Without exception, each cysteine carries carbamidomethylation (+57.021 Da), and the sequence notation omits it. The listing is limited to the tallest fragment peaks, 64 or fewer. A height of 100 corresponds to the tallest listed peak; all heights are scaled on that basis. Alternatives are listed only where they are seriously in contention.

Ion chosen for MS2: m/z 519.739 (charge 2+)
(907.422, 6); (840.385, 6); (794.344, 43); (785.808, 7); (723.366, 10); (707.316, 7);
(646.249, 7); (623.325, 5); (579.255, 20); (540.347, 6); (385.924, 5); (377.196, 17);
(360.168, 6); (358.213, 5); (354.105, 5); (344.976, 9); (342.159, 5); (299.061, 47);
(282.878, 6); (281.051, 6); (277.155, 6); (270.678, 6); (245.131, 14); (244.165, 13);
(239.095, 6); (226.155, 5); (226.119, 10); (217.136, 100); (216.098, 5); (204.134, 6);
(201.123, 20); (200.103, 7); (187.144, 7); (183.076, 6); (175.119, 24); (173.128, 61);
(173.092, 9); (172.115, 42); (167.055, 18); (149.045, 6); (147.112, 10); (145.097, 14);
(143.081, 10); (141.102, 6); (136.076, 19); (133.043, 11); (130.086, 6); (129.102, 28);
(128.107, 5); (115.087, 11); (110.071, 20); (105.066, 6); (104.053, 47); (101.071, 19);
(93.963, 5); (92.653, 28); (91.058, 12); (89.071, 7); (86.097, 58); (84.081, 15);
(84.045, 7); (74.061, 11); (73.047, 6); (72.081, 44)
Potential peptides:
  MLSQSDMAR (prob. 0.99)
Molecular formula: C40H71N13O15S2
Monoisotopic mass: 1037.4634 Da
Matched intensity: 37%
Backbone bonds with an ion: 6 of 8
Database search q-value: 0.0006
From protein: Programmed cell death protein 4 (pdcd4a, A0A671X7B3)
Residues: 232-240
Species: Sparus aurata
Stretches of unproven order: S5-D6, M7-A8
Fragment ions:
217.136 a2
86.097 immonium L/I
104.053 immonium M
794.344 y7
175.119 y1
579.255 y5
101.071 immonium Q
377.196 y3
245.131 b2
707.316 y6
84.045 immonium Q-NH3
907.422 y8
360.168 y3-NH3

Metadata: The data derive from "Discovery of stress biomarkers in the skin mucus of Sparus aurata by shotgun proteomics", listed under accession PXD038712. Species: Sparus aurata. Experimental condition: material: skin mucus; treatment: hypoxia. The proteins had been digested by trypsin. Measurements were performed with Q Exactive as the instrument.